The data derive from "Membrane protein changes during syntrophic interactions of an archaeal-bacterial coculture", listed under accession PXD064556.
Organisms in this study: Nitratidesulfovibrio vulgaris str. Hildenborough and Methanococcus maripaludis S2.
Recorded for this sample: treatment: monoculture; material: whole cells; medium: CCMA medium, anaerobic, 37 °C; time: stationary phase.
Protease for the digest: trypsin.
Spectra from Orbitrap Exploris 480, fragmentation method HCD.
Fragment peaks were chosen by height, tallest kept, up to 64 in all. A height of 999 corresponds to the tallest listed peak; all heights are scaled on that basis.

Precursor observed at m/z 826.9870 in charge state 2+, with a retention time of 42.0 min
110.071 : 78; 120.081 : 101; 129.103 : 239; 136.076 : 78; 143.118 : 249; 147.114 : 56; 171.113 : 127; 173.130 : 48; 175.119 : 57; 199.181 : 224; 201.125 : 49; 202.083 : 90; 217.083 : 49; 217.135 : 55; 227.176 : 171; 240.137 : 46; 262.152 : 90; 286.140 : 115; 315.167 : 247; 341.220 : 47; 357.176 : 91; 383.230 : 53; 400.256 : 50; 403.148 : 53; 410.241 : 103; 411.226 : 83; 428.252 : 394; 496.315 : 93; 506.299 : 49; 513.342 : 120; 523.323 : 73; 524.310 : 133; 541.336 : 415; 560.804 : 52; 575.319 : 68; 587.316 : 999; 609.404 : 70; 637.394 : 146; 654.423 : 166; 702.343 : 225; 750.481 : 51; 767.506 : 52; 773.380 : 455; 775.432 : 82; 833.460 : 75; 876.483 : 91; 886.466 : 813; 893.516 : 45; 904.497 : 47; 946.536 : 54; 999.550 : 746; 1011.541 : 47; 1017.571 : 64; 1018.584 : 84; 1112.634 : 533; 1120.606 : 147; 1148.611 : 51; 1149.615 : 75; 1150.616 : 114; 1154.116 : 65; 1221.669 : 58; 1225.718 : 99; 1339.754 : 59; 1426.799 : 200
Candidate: IISNLLILADPVESR (secure)
Monoisotopic mass: 1651.9509 Da; Error: +5.2 ppm; Share of listed intensity explained: 72%; Cleavages seen: 11 of 14; From protein: DNA ligase (lig, Q6LYM1); Precursor neutral mass: 1651.959 Da; Order not shown by the fragments: P11-E13
Peak assignments: int(IS-CO) (173.130), y1 (175.119), a2 (199.181), int(IS) (201.125), int(SN) (202.083), int(ES) (217.083), b2 (227.176), y2 (262.152), int(ISN) (315.167), int(NLL) (341.220), a4 (400.256), b4-H2O (410.241), b4-NH3 (411.226), b4 (428.252), a5 (513.342), b5-H2O (523.323), b5-NH3 (524.310), b5 (541.336), y5 (587.316), b6-NH3 (637.394), b6 (654.423), y6 (702.343), b7-NH3 (750.481), b7 (767.506), y7 (773.380), y8 (886.466), y9 (999.550), y10 (1112.634), y11 (1225.718), y12 (1339.754), y13 (1426.799)